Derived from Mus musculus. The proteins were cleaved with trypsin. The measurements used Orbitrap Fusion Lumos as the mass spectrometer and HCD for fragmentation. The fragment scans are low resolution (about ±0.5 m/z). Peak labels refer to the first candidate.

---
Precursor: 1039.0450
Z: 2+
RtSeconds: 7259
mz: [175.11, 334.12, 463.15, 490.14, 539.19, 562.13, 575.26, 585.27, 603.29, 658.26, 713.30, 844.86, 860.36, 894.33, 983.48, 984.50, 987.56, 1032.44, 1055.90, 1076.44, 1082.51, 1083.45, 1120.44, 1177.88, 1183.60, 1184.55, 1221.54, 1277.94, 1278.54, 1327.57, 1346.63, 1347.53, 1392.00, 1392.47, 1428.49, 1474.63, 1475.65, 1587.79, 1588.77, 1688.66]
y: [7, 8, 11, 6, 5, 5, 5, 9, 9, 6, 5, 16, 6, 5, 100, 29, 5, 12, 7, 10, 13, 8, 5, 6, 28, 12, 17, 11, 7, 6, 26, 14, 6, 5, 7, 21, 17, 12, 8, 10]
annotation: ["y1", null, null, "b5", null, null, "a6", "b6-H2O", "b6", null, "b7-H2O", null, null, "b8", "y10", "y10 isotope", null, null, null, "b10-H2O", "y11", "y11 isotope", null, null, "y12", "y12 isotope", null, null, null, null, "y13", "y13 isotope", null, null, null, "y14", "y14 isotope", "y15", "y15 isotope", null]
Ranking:
* ATGM(ox)LLQYTVPGAEAAAQLR 0.90
Formula: C90H149N25O29S | Precursor mass error: +3.9 ppm | Bonds covered: 7 of 19 | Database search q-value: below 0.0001 | Species: Mus musculus | Order not shown by the fragments: A1-L5, P11-L19